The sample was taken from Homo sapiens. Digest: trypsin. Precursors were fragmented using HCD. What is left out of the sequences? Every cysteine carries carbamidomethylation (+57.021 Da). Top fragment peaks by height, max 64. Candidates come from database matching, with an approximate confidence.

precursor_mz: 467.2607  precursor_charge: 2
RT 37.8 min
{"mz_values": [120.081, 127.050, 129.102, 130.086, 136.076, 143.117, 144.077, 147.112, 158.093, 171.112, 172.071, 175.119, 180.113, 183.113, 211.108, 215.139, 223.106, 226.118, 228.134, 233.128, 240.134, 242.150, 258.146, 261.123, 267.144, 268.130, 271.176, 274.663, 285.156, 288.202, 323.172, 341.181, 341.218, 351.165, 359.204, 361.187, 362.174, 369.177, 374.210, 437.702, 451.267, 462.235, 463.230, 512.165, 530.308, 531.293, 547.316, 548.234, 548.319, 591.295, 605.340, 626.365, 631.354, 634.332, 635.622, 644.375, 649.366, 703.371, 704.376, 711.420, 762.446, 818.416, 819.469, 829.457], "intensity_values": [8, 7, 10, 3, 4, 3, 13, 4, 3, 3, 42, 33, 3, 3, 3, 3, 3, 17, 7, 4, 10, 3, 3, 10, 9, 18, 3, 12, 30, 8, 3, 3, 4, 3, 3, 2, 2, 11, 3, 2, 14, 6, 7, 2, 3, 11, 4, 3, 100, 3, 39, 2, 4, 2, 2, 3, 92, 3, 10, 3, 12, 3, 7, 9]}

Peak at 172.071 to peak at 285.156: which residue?
It works out to 113.085, which fits leucine or isoleucine (L/I) (residue mass 113.084).

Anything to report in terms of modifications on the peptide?
None to report.

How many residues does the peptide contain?
8 amino acid residues.

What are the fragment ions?
136.076 [immonium Y]; 143.117 [internal-GI-CO]; 144.077 [a2]; 158.093 [y1-NH3]; 171.112 [internal-GI]; 172.071 [b2]; 175.119 [y1]; 215.139 [internal-IT]; 233.128 [internal-PY-CO]; 261.123 [internal-PY]; 267.144 [b3-H2O]; 268.130 [b3-NH3]; 271.176 [y2-NH3]; 274.663 [y4++]; 285.156 [b3]; 288.202 [y2]; 369.177 [b4-NH3]; 374.210 [internal-PYL]; 451.267 [y3]; 530.308 [y4-H2O]; 531.293 [y4-NH3]; 548.319 [y4]; 631.354 [y5-H2O]; 649.366 [y5]; 762.446 [y6]; 819.469 [y7]

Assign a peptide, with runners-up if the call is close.
NGITPYLR
Match confidence: 99%

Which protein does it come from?
E3 ubiquitin-protein ligase UBR1 (UBR1, Q8IWV7), residues 1503 to 1510.

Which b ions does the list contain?
b2 and b3.